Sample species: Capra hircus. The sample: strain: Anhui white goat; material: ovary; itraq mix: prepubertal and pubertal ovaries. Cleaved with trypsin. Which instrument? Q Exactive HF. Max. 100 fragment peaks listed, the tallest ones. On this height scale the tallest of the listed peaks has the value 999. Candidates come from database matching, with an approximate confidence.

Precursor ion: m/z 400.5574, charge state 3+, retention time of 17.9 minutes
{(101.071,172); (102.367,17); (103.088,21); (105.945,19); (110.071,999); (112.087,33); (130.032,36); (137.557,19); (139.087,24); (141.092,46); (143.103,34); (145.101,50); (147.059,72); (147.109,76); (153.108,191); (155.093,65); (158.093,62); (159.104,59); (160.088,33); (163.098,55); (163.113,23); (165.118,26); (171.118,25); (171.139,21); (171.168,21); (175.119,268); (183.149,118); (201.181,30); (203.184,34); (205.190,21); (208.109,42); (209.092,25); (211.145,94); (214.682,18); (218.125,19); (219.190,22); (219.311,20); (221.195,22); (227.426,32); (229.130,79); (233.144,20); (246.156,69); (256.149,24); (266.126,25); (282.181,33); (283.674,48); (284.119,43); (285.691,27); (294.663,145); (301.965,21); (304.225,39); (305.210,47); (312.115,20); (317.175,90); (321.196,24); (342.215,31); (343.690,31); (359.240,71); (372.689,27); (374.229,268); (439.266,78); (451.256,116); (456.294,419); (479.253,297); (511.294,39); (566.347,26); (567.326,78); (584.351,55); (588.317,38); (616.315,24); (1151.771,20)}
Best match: [iTRAQ8plex]-C[Propionamide]HQPLAR (favoured, 75%)
Peak labels: Q immonium 101.071; H immonium 110.071; R-NH3 immonium 112.087; y1-NH3+ 158.093; y1+ 175.119; internal-PL-CO 183.149; internal-PL 211.145; y2-NH3+ 229.130; y2+ 246.156; internal-HQ 266.126; internal-PLA 282.181; intact tag 305.210; y3-NH3+ 342.215; y3+ 359.240; b3++ 372.689; y4-NH3+ 439.266; y4+ 456.294; y5-NH3+ 567.326; y5+ 584.351; a2+ 588.317; b2+ 616.315